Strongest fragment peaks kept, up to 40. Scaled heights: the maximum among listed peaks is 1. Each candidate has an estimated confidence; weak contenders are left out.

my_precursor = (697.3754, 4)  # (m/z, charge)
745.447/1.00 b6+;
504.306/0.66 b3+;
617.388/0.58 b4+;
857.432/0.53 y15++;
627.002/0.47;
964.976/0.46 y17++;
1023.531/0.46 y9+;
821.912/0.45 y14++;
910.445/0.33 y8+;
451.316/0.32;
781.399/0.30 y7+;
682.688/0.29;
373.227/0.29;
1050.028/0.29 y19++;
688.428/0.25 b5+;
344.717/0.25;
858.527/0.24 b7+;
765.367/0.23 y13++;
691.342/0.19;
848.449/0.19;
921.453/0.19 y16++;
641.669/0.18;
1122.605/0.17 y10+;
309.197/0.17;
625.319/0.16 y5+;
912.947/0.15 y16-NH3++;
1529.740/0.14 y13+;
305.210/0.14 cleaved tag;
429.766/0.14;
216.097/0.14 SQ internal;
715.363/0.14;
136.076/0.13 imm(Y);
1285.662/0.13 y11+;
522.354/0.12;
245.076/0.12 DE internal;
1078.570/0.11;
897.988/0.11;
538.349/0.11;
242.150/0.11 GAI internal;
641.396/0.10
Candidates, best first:
1. [iTRAQ8plex]-AGAIAGLSQALDEYVIEGVQHNAR (99%)
Modified residues: an iTRAQ 8-plex tag on the N-terminus
Chemical formula: C114[13C]7H196N35[15N]O39
Error: +2.1 ppm
Intensity explained: 70%
Bond coverage: 15 of 23
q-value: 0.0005
From protein: Biotin carboxylase C-terminal domain-containing protein (PTTT1_LOCUS35139, A0A8J9SAT3)
Residues: 408-431
Taxon: Phaeodactylum tricornutum
Measured neutral mass: 2785.472 Da
Order taken from the database: A1-A3, D12-E13, G18-V19, Q20-R24

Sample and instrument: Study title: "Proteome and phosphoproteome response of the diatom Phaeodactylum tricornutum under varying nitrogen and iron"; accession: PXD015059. The biological source of the sample is Phaeodactylum tricornutum. The protease used was trypsin. The measurements were made on LTQ Orbitrap Velos.